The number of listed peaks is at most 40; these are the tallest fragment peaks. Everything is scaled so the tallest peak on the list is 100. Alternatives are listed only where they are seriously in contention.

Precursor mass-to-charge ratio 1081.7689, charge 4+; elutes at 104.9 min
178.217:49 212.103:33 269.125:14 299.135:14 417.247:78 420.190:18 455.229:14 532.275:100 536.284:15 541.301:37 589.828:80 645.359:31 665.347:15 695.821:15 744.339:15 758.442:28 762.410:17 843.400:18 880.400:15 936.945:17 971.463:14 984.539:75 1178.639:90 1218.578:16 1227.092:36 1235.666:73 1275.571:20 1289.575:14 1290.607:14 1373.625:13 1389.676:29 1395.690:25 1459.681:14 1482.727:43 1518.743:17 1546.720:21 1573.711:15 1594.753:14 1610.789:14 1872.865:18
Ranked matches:
- VGPNSVQC(cam)YHFGLSPDLPTC(cam)KEQVQSC(cam)GPPPELLN(deam)GNVK (prob. 0.90)
Mods: carbamidomethylation on C8, carbamidomethylation on C20, carbamidomethylation on C27 and deamidation on N35; Formula: C187H291N51O61S3; Calculated monoisotopic mass: 4323.0399 Da; Explained intensity: 80%; Bond coverage: 16 of 38; From protein: Complement factor H (CFH, H9H3P6); Location: 604-642; Species: Macaca mulatta
Labelled peaks: 212.103 [int PN] | 269.125 [int GPN] | 299.135 [int PNS] | 417.247 [y4] | 455.229 [b5] | 532.275 [y5] | 536.284 [b6-18] | 541.301 [y10(2+)] | 589.828 [y11(2+)] | 645.359 [y6] | 665.347 [int PPELLN(deam)] | 744.339 [int PTC(cam)KEQ] | 758.442 [y7] | 984.539 [y9] | 1178.639 [y11] | 1218.578 [y22-17(2+)] | 1227.092 [y22(2+)] | 1235.666 [y12] | 1289.575 [b11] | 1290.607 [y34(3+)] | 1389.676 [y25(2+)] | 1395.690 [y13] | 1459.681 [b13] | 1482.727 [y14] | 1546.720 [b14] | 1573.711 [b28(2+)] | 1610.789 [y15]

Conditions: Taxonomy: Macaca mulatta. Conditions of this sample: material: depleted plasma; health: cortical injury of primary motor cortex; time: 14 days after injury (before second infusion). Digestion of the proteins employed trypsin. The measurements used Orbitrap Fusion Lumos as the mass spectrometer and HCD for fragmentation.